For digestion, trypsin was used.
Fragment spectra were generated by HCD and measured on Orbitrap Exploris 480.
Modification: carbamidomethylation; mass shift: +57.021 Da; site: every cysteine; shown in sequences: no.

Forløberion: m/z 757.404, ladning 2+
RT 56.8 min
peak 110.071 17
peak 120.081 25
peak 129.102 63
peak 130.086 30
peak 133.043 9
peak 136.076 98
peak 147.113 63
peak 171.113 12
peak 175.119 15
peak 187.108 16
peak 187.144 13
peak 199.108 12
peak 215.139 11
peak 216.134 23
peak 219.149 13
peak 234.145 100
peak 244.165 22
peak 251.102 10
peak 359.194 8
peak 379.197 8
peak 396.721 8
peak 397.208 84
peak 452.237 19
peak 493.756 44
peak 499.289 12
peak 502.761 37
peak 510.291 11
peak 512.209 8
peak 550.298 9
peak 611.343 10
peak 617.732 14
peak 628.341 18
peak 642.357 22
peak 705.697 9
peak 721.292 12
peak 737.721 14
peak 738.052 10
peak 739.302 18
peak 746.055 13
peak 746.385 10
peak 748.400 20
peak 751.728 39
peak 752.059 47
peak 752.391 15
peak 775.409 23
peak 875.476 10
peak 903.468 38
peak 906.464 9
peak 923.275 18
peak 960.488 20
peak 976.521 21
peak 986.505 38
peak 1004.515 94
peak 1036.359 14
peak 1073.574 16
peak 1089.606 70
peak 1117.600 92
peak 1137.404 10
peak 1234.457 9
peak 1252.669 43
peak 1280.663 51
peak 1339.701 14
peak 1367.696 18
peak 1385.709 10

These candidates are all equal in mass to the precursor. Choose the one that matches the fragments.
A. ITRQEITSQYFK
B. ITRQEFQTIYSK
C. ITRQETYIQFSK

B fits best. b and y ions with a match: 5 for A, 15 for B and 7 for C.

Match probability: 99%
Assigned peaks: 234.145 is y2, 136.076 is imm(Y), 1004.515 is b8, 1117.600 is b9, 397.208 is y3, 1089.606 is a9, 129.102 is y1-H2O, 147.113 is y1, 1280.663 is b10, 493.756 is b8-H2O++, 1252.669 is a10, 986.505 is b8-H2O, 903.468 is b7, 502.761 is b8++, 130.086 is y1-NH3, 120.081 is imm(F), 216.134 is y2-H2O, 775.409 is b6, 976.521 is a8, 748.400 is precursor-H2O++, 452.237 is b7++, 628.341 is b5, 1367.696 is b11, 1339.701 is a11, 187.144 is a2, 215.139 is b2, 510.291 is y4, 611.343 is y5, 251.102 is YS internal, 875.476 is a7, 550.298 is b9-H2O++, 379.197 is y3-H2O